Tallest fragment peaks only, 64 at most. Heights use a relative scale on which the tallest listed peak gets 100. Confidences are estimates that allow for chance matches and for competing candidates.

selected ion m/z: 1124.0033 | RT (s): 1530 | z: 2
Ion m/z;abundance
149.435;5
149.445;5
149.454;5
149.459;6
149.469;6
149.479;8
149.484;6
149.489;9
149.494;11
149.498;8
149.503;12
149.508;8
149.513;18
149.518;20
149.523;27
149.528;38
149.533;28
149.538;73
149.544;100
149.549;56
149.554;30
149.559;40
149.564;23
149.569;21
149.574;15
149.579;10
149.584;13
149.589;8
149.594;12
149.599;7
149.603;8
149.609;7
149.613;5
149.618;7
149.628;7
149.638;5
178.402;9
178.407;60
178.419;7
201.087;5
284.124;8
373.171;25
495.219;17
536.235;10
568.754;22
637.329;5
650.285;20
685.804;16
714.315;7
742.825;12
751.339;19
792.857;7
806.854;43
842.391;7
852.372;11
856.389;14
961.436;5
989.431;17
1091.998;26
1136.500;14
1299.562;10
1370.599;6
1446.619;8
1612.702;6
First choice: [TMTpro]-EEEC[Carbamidomethyl]HFYAGGQVYPGEA [very strong, 99%]
Mods: a TMTpro tag on the N-terminus and carbamidomethylation on C4
Theoretical neutral mass: 2245.9911 Da
Mass error: +0.4 ppm
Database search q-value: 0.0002
Protein match: Peroxiredoxin-4 (PRDX4, Q13162)
Organism: Homo sapiens
Observed mass: 2245.992 Da
Order not shown by the fragments: E1-C4, P14-A17
What each peak is: 201.087 y2-18, 373.171 y4, 536.235 y5, 685.804 b8(2+), 714.315 b9(2+), 742.825 b10(2+), 806.854 b11(2+), 852.372 b4, 856.389 b12(2+), 961.436 a5, 989.431 b5, 1136.500 b6, 1299.562 b7, 1370.599 b8, 1612.702 b11

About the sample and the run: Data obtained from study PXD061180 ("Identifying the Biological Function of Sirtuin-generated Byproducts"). Sampled organism(s): Homo sapiens. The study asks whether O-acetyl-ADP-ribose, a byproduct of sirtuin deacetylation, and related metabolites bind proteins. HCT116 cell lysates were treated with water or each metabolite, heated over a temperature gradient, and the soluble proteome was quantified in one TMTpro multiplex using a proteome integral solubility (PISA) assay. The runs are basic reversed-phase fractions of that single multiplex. Digestion protease: trypsin. The spectra come from Orbitrap Fusion Lumos, and fragmentation was by HCD.